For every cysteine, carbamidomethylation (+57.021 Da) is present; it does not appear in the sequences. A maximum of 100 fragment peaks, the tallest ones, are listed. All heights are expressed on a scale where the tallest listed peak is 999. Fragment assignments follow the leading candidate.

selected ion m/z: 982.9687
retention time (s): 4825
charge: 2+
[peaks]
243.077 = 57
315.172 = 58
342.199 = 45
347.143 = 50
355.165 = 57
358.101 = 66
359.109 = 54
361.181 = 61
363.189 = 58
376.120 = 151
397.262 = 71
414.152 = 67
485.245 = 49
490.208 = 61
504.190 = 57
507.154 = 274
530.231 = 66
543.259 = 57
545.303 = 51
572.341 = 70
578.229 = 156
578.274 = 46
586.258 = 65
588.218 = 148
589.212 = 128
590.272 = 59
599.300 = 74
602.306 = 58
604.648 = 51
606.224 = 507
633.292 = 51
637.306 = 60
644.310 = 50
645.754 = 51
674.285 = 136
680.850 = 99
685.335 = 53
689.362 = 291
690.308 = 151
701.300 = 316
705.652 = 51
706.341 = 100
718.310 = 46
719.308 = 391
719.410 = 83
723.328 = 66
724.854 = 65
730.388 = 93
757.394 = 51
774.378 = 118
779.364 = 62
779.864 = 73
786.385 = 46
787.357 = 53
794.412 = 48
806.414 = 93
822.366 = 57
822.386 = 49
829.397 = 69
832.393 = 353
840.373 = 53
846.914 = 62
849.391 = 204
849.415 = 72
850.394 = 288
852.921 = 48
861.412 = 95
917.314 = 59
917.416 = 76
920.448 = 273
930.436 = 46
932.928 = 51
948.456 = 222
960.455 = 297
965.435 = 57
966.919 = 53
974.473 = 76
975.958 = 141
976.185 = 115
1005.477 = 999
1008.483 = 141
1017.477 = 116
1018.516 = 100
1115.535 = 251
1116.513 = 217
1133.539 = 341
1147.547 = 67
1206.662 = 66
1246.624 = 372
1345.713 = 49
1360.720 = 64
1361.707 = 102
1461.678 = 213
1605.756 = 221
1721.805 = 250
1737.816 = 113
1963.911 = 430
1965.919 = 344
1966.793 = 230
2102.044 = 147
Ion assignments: 361.181 y3, 545.303 y5, 689.362 y7, 849.391 y8, 948.456 y9, 1005.477 y10, 1133.539 y11, 1246.624 y12, 852.921 y16²⁺, 376.120 b3, 507.154 b4, 606.224 b5, 719.308 b6, 832.393 b7, 960.455 b8, 1017.477 b9, 930.436 y9-H2O, 1115.535 y11-H2O, 1116.513 y11-NH3, 243.077 b2-H2O, 358.101 b3-H2O, 588.218 b5-H2O, 701.300 b6-H2O, 578.229 a5
Top candidate: EMDMVLLQGVCGSAIADR, probability 99%
Modified residues: only the fixed ones
Calculated mass: 1963.9166 Da
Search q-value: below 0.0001
Protein match: Cytosolic phospholipase A2 zeta-like (LOC115194415, A0A673WMD8)
Location: 233-250

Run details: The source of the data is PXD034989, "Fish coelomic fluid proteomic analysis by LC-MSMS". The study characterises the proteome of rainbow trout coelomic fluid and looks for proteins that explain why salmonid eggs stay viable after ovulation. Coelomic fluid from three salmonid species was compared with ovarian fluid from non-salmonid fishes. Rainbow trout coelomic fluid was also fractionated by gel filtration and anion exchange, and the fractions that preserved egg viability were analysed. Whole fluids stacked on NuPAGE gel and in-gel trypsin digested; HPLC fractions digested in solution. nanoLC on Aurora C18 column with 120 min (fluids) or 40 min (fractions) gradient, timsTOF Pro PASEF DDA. The protein sample was treated with trypsin for digestion. The measurements were made on timsTOF Pro.